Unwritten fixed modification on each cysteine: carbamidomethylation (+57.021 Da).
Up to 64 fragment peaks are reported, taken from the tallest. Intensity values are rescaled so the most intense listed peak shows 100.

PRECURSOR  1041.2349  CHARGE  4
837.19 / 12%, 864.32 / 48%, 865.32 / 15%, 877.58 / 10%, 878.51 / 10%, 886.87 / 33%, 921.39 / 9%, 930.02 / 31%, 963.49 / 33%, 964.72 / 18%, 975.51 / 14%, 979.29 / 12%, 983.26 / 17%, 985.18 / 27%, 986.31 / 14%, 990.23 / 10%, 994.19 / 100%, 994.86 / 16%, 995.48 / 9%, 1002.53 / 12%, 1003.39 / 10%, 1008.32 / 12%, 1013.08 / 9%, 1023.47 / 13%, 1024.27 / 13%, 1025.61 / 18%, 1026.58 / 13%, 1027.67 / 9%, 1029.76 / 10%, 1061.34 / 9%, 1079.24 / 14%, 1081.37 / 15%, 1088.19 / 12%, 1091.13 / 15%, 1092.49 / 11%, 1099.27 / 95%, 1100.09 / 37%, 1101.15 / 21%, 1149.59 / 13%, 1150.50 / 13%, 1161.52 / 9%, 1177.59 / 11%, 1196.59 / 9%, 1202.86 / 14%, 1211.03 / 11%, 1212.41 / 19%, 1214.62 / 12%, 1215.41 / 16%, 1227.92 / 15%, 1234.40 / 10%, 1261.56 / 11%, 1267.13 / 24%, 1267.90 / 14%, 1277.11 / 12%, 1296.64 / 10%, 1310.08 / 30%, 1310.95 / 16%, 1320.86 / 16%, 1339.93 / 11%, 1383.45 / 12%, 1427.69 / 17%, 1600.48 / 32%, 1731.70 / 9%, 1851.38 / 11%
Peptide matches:
- FKTPENPAGLGGEVSSTVSQPIPEESEDEGEVDETGVESK at M+1 85%
Modifications: none; Elemental formula: C175H274N44O73; Calculated mass: 4159.9081 Da; Measured neutral mass: 4160.910 Da (M+1 peak); Residues whose order the peaks leave open: F1-T17, P21-I22, P23-E24, S26-E29, D33-K40
Annotation:
837.19 / 12% b17++, 864.32 / 48% y8+, 865.32 / 15% y8+ iso1, 877.58 / 10% ?, 878.51 / 10% ?, 886.87 / 33% b18++, 921.39 / 9% ?, 930.02 / 31% b19++, 963.49 / 33% y9+, 964.72 / 18% ?, 975.51 / 14% ?, 979.29 / 12% ?, 983.26 / 17% ?, 985.18 / 27% b20-H2O++, 986.31 / 14% ?, 990.23 / 10% ?, 994.19 / 100% b20++, 994.86 / 16% ?, 995.48 / 9% ?, 1002.53 / 12% ?, 1003.39 / 10% ?, 1008.32 / 12% ?, 1013.08 / 9% ?, 1023.47 / 13% ?, 1024.27 / 13% ?, 1025.61 / 18% ?, 1026.58 / 13% ?, 1027.67 / 9% ?, 1029.76 / 10% ?, 1061.34 / 9% ?, 1079.24 / 14% ?, 1081.37 / 15% ?, 1088.19 / 12% y20++, 1091.13 / 15% ?, 1092.49 / 11% y10+, 1099.27 / 95% b22++, 1100.09 / 37% ?, 1101.15 / 21% ?, 1149.59 / 13% y11+, 1150.50 / 13% ?, 1161.52 / 9% ?, 1177.59 / 11% ?, 1196.59 / 9% ?, 1202.86 / 14% ?, 1211.03 / 11% ?, 1212.41 / 19% b24++, 1214.62 / 12% ?, 1215.41 / 16% ?, 1227.92 / 15% ?, 1234.40 / 10% ?, 1261.56 / 11% y12-NH3+, 1267.13 / 24% ?, 1267.90 / 14% ?, 1277.11 / 12% b25++, 1296.64 / 10% ?, 1310.08 / 30% ?, 1310.95 / 16% ?, 1320.86 / 16% ?, 1339.93 / 11% ?, 1383.45 / 12% ?, 1427.69 / 17% ?, 1600.48 / 32% ?, 1731.70 / 9% ?, 1851.38 / 11% ?

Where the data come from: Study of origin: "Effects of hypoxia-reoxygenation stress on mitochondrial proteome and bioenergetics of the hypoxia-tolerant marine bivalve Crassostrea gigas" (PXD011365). The biological material was derived from Magallana gigas. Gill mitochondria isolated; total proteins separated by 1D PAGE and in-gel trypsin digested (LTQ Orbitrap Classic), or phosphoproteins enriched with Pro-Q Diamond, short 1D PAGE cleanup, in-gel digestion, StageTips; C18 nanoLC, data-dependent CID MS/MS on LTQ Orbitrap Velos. Recorded for this sample: material: gill mitochondria; extract: phosphoprotein-enriched mitochondrial proteins. The proteins had been digested by trypsin. Fragment masses are of low resolution, good to about 0.5 m/z.